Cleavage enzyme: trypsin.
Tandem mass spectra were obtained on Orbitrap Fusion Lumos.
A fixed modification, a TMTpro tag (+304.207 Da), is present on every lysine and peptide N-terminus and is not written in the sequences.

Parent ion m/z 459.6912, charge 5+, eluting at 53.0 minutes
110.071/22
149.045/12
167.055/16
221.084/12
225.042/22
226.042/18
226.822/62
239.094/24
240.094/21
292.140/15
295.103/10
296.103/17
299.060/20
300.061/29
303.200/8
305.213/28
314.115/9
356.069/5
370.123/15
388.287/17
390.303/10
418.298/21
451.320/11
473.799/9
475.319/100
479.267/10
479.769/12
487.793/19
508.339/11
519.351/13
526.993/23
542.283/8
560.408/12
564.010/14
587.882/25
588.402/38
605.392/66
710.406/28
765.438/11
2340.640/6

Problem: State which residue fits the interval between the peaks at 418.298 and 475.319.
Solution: Observed 57.021, residue mass 57.021, matched to glycine (G).

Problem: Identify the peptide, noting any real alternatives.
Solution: IGIQPGHIHKPGK (99%)

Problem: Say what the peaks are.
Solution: immonium H at 110.071, int PGH at 292.140, y3(2+) at 303.200, intact tag at 305.213, a1 at 390.303, b1 at 418.298, y1 at 451.320, b2 at 475.319, y2 at 508.339, y4(2+) at 519.351, y9(3+) at 526.993, int PGHIH at 542.283, a3 at 560.408, y5(2+) at 587.882, b3 at 588.402, y3 at 605.392

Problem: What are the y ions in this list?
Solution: y1, y2, y3, y4, y5 and y9.